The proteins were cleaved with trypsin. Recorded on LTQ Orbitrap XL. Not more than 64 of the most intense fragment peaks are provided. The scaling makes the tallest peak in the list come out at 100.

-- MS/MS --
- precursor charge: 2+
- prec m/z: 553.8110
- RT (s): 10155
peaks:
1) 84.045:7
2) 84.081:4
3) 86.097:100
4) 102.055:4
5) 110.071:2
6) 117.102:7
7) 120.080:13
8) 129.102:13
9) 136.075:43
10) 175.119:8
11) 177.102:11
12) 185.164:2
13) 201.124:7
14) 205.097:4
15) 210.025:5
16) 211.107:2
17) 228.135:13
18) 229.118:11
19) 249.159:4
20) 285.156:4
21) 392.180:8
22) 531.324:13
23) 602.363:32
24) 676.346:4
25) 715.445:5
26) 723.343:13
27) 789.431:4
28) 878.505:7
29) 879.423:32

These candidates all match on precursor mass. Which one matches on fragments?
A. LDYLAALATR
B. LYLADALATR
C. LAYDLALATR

Candidate A. Matched b and y ion counts: 7 for A, 2 for B and 2 for C.

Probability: 0.99
Assigned peaks: y_1 = 175.119 | y_5 = 531.324 | y_6 = 602.363 | y_7 = 715.445 | y_8 = 878.505 | b_2 = 229.118 | b_3 = 392.180 | b_2-H2O = 211.107 | a_2 = 201.124 | Imm-L/I = 86.097 | Imm-Y = 136.075